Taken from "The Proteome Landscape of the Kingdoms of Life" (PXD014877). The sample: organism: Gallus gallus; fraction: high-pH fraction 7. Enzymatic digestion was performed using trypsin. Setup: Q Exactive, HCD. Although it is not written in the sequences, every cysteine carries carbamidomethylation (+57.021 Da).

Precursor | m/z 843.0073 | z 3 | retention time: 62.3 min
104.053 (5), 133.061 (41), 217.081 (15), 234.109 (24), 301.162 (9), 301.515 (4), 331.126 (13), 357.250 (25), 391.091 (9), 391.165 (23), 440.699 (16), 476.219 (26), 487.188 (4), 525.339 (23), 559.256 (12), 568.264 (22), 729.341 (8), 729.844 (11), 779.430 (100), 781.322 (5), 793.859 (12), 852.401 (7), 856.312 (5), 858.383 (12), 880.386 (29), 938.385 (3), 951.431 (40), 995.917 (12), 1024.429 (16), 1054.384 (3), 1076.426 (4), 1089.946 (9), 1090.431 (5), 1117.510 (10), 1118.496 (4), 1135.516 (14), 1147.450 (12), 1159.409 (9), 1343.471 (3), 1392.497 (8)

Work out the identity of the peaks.
133.061 y1 +N
234.109 y2 +T
1392.497 y12
781.322 b6
391.165 b6 2+
880.386 b7 +V
440.699 b7 2+
951.431 b8 +A
476.219 b8 2+
1135.516 b10 +PS
568.264 b10 2+
729.341 b13 2+ +PPQ
793.859 b14 2+ +E
858.383 b15 2+ +E
938.385 b16 2+ +C
995.917 b17 2+ +D
1024.429 b18 2+ +G
1089.946 b19 2+ +M
1147.450 b20 2+ +D
217.081 y2-NH3
331.126 y3-H2O
1117.510 b10-H2O
1118.496 b10-NH3
559.256 b10-H2O 2+
852.401 a7
104.053 imm M
729.844 b13 2+ isotope

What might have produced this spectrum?
1) RDNEEHVAPSPPQEECDGMDTN [99%]

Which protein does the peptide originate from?
Ubiquitin carboxyl-terminal hydrolase (RCJMB04_11i7, Q5ZKD8, Gallus gallus), residues 943 to 964; it is shared, with other genes numbering 1.

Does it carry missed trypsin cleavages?
Missed cleavage count: 1; located after R1.

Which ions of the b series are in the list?
b6, b7, b8, b10, b13, b14, b15, b16, b17, b18, b19 and b20.